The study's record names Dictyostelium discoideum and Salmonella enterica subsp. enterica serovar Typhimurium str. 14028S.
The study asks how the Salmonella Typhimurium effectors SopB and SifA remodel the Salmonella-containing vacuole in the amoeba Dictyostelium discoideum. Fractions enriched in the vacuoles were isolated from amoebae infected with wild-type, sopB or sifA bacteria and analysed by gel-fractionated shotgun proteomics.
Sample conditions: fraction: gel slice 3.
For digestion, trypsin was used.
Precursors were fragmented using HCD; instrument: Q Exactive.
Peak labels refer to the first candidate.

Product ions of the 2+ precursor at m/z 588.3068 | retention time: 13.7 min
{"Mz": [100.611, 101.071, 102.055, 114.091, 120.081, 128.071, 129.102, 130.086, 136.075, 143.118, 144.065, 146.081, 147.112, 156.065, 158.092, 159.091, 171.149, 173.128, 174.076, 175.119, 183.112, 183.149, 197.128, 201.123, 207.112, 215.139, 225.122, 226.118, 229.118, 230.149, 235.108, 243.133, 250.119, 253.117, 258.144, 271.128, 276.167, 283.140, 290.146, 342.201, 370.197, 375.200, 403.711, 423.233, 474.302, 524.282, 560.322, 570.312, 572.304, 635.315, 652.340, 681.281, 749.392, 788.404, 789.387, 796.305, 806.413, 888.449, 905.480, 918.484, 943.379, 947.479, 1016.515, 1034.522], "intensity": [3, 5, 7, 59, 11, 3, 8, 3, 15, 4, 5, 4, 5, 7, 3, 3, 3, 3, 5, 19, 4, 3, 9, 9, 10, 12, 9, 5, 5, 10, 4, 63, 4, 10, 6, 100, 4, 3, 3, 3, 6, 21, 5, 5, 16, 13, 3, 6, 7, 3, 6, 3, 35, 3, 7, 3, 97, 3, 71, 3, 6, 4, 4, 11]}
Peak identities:
101.071  immonium Q
102.055  immonium E
114.091  a1
120.081  immonium F
158.092  y1-NH3
175.119  y1
201.123  internal-EV-CO
226.118  internal-PQ
229.118  internal-EV
243.133  a2
253.117  b2-H2O
271.128  b2
276.167  y2
283.140  internal-GPQ
342.201  a3
370.197  b3
375.200  y6(2+)
403.711  y7(2+)
423.233  y3
524.282  y4
749.392  y6
788.404  y7-H2O
789.387  y7-NH3
806.413  y7
888.449  y8-NH3
905.480  y8
1016.515  y9-H2O
1034.522  y9
Interpretation: [Acetyl]-VEVGPQTFTR, probability 80%